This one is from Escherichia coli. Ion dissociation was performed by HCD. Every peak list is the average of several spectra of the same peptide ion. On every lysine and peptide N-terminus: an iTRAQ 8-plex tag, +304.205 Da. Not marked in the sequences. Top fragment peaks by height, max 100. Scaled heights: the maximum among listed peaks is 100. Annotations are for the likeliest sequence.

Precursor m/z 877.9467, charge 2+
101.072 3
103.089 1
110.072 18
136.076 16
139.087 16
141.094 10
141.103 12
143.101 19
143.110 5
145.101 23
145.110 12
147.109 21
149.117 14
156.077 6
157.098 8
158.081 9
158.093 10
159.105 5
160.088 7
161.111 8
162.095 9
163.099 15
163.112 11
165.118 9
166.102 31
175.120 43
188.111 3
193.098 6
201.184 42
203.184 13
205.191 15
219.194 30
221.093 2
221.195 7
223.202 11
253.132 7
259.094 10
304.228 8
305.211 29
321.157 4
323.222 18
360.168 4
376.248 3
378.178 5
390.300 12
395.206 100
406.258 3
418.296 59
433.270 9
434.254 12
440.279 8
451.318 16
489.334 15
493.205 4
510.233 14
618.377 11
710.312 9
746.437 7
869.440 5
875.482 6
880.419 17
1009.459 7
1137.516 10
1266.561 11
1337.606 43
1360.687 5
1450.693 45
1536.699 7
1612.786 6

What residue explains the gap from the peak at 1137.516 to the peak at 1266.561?
The gap amounts to 129.045; the matching residue is glutamate (E) at residue mass 129.043.

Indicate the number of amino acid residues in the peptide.
13 residues in total.

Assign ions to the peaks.
101.07 = imm. Q; 136.08 = imm. Y; 158.09 = y1-NH3; 175.12 = y1; 193.10 = internal-GY-CO; 221.09 = internal-GY; 305.21 = cleaved tag; 321.16 = y2-NH3; 378.18 = y3-NH3; 390.30 = a1; 395.21 = y3; 418.30 = b1; 489.33 = b2; 493.21 = y4-NH3; 510.23 = y4; 618.38 = b3; 710.31 = y6; 746.44 = b4; 869.44 = precursor-NH3^2; 875.48 = b5; 880.42 = y8; 1009.46 = y9; 1137.52 = y10; 1266.56 = y11; 1337.61 = y12; 1360.69 = b10

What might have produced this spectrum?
{"IAEQEGIAEDGYR": "confident, 99%"}

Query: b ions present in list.
b1, b2, b3, b4, b5 and b10.

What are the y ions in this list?
y1, y3, y4, y6, y8, y9, y10, y11 and y12.

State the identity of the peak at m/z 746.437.
That's b4 at m/z 746.437, in other words the first 4 residues (IAEQ), charge 1+.